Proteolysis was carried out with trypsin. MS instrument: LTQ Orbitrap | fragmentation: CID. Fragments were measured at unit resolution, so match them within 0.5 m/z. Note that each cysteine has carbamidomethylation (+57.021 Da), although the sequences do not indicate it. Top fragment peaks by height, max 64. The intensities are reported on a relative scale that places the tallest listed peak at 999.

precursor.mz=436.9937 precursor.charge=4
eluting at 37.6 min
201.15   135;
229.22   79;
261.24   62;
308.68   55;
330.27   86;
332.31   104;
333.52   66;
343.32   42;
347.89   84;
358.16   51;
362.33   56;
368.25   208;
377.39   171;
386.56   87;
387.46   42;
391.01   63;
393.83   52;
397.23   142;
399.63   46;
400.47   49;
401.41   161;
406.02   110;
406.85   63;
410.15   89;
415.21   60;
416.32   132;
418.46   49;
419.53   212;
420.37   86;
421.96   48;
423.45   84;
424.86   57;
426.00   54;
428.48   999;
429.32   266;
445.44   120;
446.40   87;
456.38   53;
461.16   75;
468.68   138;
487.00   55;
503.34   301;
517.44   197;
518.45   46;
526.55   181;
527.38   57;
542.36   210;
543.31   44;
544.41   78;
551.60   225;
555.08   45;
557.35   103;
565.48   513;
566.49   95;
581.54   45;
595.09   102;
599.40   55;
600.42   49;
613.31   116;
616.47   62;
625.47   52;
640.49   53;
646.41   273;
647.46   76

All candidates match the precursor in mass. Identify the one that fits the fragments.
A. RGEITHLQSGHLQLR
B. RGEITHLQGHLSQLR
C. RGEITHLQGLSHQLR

Best fit: B
b and y ions matched in the spectrum: 13 for A, 17 for B and 13 for C.

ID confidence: very strong
Fragment ions: 416.32 -> y3, 503.34 -> y4, 616.47 -> y5, 406.02 -> y7^2, 526.55 -> y9^2, 595.09 -> y10^2, 343.32 -> b3, 456.38 -> b4, 557.35 -> b5, 347.89 -> b6^2, 565.48 -> b10^2, 377.39 -> y6^2 or b10^3, 468.68 -> b8^2 or y12^3